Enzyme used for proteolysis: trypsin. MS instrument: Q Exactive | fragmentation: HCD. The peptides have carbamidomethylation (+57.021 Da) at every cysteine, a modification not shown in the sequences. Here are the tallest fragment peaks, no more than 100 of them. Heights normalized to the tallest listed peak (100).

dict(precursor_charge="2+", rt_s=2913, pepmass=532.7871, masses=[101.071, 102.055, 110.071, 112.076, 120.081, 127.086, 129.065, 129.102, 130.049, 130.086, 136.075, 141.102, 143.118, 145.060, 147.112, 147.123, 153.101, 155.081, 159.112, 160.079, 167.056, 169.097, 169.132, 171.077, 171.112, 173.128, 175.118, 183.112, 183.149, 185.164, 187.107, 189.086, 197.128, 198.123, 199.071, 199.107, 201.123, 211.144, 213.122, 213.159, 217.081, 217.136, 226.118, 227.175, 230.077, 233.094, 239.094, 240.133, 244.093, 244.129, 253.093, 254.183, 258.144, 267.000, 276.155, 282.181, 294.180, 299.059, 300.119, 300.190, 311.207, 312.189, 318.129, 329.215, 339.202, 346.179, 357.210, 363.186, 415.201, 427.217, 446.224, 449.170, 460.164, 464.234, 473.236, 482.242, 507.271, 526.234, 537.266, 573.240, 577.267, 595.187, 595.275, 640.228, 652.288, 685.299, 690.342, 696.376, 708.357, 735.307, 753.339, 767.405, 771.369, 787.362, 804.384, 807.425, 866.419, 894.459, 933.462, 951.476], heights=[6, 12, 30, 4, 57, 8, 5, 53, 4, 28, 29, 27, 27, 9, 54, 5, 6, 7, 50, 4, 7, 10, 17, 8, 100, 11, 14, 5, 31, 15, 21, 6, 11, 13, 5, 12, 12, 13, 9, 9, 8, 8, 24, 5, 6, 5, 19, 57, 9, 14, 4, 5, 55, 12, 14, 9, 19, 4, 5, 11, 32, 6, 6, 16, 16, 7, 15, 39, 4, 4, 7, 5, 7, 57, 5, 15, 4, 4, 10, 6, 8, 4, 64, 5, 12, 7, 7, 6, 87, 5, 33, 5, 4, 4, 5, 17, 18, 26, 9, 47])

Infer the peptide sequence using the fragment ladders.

Converting the precursor at m/z 532.7871 (2+) to neutral mass gives 1063.560 Da.

From the C-terminus, the y series, with water plus one proton (19.018) as its origin:
y1 147.112: +128.094 = K
y2 276.155: +129.043 = E
y3 363.186: +87.031 = S
y4 464.234: +101.048 = T
y5 595.275: +131.041 = M
y6 708.357: +113.082 = L/I
y7 807.425: +99.068 = V
y8 894.459: +87.034 = S
y9 951.476: +57.017 = G
Beyond the last y ion, up to the whole peptide (MH+): 113.09 = L/I

b fragments, read from the N-terminus, starting with one proton (1.007):
b2 171.112: +170.105 = possibly A + V, or G + L/I
b3 258.144: +87.032 = S
b4 357.210: +99.066 = V

The spectrum matches LGSVLMTSEK, whose calculated mass is 1063.558 Da. The mass differences alone cannot distinguish L from I.

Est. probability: 99%
Fragment matches: 102.055 imm(E) | 129.102 y1-18 | 130.086 y1-17 | 143.118 a2 | 145.060 GS internal | 147.112 y1 | 153.101 b2-18 | 159.112 SV-28 internal | 169.097 SV-18 internal | 171.077 TS-18 internal | 171.112 b2 | 185.164 VL-28 internal | 187.107 SV internal | 189.086 TS internal | 199.071 SE-18 internal | 213.159 VL internal | 217.081 SE internal | 226.118 GSV-18 internal | 233.094 MT internal | 240.133 b3-18 | 244.129 GSV internal | 258.144 b3 | 276.155 y2 | 282.181 SVL-18 internal | 300.119 TSE-18 internal | 300.190 SVL internal | 318.129 TSE internal | 329.215 a4 | 339.202 b4-18 | 346.179 LMT internal | 357.210 b4 | 363.186 y3 | 446.224 y4-18 | 449.170 MTSE internal | 464.234 y4 | 577.267 y5-18 | 595.275 y5 | 690.342 y6-18 | 708.357 y6 | 807.425 y7 | 894.459 y8 | 933.462 y9-18 | 951.476 y9